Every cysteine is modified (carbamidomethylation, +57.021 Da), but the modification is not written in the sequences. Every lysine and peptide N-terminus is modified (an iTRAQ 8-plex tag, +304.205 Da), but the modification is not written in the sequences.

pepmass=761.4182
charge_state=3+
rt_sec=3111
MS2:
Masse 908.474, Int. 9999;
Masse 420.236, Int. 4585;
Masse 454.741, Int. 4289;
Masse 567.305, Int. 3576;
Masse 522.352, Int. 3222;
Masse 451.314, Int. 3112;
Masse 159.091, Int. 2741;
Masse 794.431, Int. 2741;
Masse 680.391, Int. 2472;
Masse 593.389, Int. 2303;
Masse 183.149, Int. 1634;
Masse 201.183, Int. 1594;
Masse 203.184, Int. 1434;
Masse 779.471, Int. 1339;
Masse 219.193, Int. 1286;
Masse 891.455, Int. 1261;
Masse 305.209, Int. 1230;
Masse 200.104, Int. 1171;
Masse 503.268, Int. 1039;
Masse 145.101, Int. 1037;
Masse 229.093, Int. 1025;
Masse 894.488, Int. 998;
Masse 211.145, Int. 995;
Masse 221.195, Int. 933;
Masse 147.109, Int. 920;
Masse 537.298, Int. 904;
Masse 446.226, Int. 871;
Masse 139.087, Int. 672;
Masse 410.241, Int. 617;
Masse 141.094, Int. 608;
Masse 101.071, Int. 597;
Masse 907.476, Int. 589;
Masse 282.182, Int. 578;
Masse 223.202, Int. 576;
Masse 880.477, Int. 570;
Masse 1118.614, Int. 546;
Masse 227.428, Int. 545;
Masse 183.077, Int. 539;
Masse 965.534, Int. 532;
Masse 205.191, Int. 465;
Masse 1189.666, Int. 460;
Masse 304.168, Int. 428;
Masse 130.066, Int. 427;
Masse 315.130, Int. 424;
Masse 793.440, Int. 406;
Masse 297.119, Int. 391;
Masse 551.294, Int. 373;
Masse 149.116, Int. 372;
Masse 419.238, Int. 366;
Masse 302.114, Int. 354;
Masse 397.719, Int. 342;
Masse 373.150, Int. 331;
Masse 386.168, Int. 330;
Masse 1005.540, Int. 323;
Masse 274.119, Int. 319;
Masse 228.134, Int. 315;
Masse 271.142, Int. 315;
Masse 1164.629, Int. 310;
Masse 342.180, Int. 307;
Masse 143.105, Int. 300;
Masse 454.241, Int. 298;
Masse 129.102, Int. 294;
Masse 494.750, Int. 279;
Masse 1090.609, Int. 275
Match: N(deam)FINNPLAQADWAAK
Probability: 99%
Not ruled out: none
Monoisotopic mass: 2281.2316 Da; Error: +0.5 ppm; Intensity explained: 69%; Bond coverage: 14 of 14; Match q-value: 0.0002
Identified fragments: imm(Q) at 101.07, imm(W) at 159.09, internal-PL-28 at 183.15, internal-AQ at 200.10, internal-PL at 211.15, internal-IN at 228.13, internal-NN at 229.09, internal-DW-28 at 274.12, internal-PLA at 282.18, internal-DW at 302.11, cleaved tag at 305.21, internal-QAD at 315.13, internal-ADW at 373.15, internal-AQAD at 386.17, internal-PLAQ at 410.24, b1 at 420.24, y1 at 451.31, y2 at 522.35, b2 at 567.31, y3 at 593.39, b3 at 680.39, y4 at 779.47, b4 at 794.43, a5 at 880.48, b5-17 at 891.46, y5 at 894.49, b5 at 908.47, y6 at 965.53, b6 at 1005.54, a7 at 1090.61, b7 at 1118.61, y8 at 1164.63, b8 at 1189.67

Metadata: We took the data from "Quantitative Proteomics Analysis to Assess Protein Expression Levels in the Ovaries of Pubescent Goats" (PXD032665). Biological source: Capra hircus. The sample: strain: Anhui white goat; material: ovary; itraq mix: prepubertal and pubertal ovaries. enzyme=trypsin. Data acquired on Q Exactive HF.